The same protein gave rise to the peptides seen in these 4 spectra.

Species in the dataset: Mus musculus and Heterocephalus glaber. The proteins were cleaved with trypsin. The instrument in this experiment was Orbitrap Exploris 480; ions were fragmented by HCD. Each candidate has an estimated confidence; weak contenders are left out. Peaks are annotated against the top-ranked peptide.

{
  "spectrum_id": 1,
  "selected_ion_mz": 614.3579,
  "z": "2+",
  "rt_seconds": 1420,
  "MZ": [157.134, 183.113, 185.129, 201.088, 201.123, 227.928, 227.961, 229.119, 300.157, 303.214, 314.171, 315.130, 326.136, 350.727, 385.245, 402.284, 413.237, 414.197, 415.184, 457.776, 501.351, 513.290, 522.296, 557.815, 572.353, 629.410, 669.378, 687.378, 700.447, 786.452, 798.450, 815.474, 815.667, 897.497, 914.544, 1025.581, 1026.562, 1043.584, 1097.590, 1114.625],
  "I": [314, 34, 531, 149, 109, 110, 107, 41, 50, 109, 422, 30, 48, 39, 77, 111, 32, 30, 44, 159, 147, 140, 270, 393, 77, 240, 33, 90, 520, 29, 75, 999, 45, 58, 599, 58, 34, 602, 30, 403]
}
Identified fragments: 303.214 is y(2) | 402.284 is y(3) | 501.351 is y(4) | 629.410 is y(5) | 700.447 is y(6) | 350.727 is y(6)++ | 815.474 is y(7) | 914.544 is y(8) | 457.776 is y(8)++ | 1043.584 is y(9) | 522.296 is y(9)++ | 1114.625 is y(10) | 557.815 is y(10)++ | 185.129 is b(2) | 314.171 is b(3) | 413.237 is b(4) | 798.450 is y(7)-NH3 | 1025.581 is y(9)-H2O | 1026.562 is y(9)-NH3 | 513.290 is y(9)-H2O++ | 1097.590 is y(10)-NH3 | 157.134 is a(2) | 385.245 is a(4) | 201.088 is int AE | 201.123 is int EV-CO | 229.119 is int EV | 300.157 is int AEV | 315.130 is int DAQ | 414.197 is int VDAQ | 415.184 is int AEVD
Candidate: IAEVDAQVVRK
Confidence in the match: almost certain
Also possible: n/a

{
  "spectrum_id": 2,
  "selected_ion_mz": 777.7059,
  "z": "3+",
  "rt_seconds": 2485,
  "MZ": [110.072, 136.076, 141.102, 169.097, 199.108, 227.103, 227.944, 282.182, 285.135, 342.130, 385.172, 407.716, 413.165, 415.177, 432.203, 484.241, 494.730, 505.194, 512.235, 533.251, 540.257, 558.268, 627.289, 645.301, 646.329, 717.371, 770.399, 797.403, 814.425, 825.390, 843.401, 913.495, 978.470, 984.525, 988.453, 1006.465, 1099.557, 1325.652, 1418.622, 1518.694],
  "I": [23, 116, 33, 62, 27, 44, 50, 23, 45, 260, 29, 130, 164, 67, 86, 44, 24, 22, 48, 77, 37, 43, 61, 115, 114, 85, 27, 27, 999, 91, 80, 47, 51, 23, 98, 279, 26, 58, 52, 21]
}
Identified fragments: 432.203 is y(3) | 533.251 is y(4) | 646.329 is y(5) | 717.371 is y(6) | 814.425 is y(7) | 407.716 is y(7)++ | 913.495 is y(8) | 984.525 is y(9) | 1099.557 is y(10) | 1325.652 is y(12) | 285.135 is b(2) | 558.268 is b(5) | 645.301 is b(6) | 843.401 is b(8) | 1006.465 is b(9) | 1418.622 is b(13) | 415.177 is y(3)-NH3 | 797.403 is y(7)-NH3 | 540.257 is b(5)-H2O | 627.289 is b(6)-H2O | 825.390 is b(8)-H2O | 988.453 is b(9)-H2O | 494.730 is b(9)-H2O++ | 978.470 is a(9) | 141.102 is int PA-CO | 169.097 is int PA | 199.108 is int PT | 227.103 is int PE | 282.182 is int PAL | 342.130 is int PED | 413.165 is int PEDA | 505.194 is int YPED | 512.235 is int PEDAV | 110.072 is imm(H) | 136.076 is imm(Y)
Candidate: HFSSVSPTYPEDAVPALTPC[Carbamidomethyl]R
Confidence in the match: almost certain
Also possible: n/a

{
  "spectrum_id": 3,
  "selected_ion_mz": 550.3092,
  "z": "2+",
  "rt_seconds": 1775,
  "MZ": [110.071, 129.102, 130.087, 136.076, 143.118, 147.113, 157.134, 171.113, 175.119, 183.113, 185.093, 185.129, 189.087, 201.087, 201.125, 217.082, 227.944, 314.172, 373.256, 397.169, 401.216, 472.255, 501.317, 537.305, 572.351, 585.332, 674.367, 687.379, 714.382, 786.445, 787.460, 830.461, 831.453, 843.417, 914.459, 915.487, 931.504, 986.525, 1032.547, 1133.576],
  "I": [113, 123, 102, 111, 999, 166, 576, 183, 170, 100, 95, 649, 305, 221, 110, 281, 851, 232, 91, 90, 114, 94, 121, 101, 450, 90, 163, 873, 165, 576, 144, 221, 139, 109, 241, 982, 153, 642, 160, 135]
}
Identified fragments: 175.119 is y(1) | 373.256 is y(3) | 501.317 is y(4) | 572.351 is y(5) | 687.379 is y(6) | 786.445 is y(7) | 915.487 is y(8) | 986.525 is y(9) | 185.129 is b(2) | 314.172 is b(3) | 157.134 is a(2) | 201.087 is int AE
Candidate: IAEVDAQVVR
Confidence in the match: almost certain
Also possible: n/a
Probably co-isolated: AIAEELAPER/2 at m/z 549.79, with 401.216 is y(3) | 472.255 is y(4) | 585.332 is y(5) | 714.382 is y(6) | 843.417 is y(7) | 914.459 is y(8)

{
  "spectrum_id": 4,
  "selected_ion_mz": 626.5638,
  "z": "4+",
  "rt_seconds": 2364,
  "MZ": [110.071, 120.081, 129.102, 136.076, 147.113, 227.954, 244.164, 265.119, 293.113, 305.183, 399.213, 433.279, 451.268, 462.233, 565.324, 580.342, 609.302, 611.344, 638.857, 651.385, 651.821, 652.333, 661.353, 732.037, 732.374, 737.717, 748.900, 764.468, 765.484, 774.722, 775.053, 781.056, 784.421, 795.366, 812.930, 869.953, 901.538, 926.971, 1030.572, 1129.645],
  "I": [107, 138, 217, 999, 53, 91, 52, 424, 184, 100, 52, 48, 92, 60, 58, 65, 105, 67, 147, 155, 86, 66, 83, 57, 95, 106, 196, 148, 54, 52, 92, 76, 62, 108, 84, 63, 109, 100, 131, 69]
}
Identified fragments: 147.113 is y(1) | 305.183 is y(3) | 433.279 is y(4) | 580.342 is y(5) | 651.385 is y(6) | 764.468 is y(7) | 451.268 is y(8)++ | 1030.572 is y(9) | 1129.645 is y(10) | 565.324 is y(10)++ | 638.857 is y(11)++ | 748.900 is y(13)++ | 784.421 is y(14)++ | 812.930 is y(15)++ | 869.953 is y(16)++ | 926.971 is y(17)++ | 737.717 is y(20)+++ | 293.113 is b(2) | 129.102 is y(1)-H2O | 265.119 is a(2) | 110.071 is imm(H) | 120.081 is imm(F) | 136.076 is imm(Y)
Candidate: YETEKNNGAGYFVEHLAFKGTK
Confidence in the match: almost certain
Also possible: n/a

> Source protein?
Cytochrome b-c1 complex subunit 1, mitochondrial (LOC101719627, G5AVL7, Heterocephalus glaber).

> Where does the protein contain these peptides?
YETEKNNGAGYFVEHLAFKGTK (81-102), HFSSVSPTYPEDAVPALTPCR (249-269), IAEVDAQVVR (433-442), IAEVDAQVVRK (433-443).

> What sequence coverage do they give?
Residues covered: 54; residues in the protein: 480; coverage: 11%.